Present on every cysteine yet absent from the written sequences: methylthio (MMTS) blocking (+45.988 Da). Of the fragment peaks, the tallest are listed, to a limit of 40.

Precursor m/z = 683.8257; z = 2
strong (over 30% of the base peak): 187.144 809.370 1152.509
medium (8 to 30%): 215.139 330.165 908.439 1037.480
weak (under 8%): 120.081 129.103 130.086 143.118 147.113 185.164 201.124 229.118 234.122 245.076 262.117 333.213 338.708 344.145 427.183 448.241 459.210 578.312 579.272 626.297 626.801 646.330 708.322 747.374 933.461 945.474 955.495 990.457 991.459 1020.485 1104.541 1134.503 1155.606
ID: TIDEVTEMDSVK, probability 0.99
Modifications: none | Formula: C56H95N13O24S | Precursor mass error: +2.5 ppm | Share of listed intensity explained: 80% | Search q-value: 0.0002 | Protein's organism: Rattus norvegicus | Precursor neutral mass: 1365.637 Da | Order not fixed by the main ion series: T1-I2, E7-M8, S10-V11
Assignments:
| m/z | ion |
|---|---|
| 129.103 | y1-H2O |
| 130.086 | y1-NH3 |
| 147.113 | y1 |
| 187.144 | a2 |
| 201.124 | int. VT |
| 215.139 | b2 |
| 229.118 | int. ID |
| 245.076 | int. DE |
| 330.165 | b3 |
| 333.213 | y3 |
| 344.145 | int. DEV |
| 448.241 | y4 |
| 459.210 | b4 |
| 708.322 | y6 |
| 809.370 | y7 |
| 908.439 | y8 |
| 1037.480 | y9 |
| 1134.503 | y10-H2O |
| 1152.509 | y10 |

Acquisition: The analysed material came from Rattus norvegicus. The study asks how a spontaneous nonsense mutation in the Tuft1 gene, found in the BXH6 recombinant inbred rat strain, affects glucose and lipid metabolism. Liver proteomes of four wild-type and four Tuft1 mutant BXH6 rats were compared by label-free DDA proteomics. The sample: strain: BXH6 recombinant inbred; material: liver; genotype: wild type. The digest was prepared with trypsin. Precursors were fragmented using HCD; instrument: Orbitrap Exploris 480.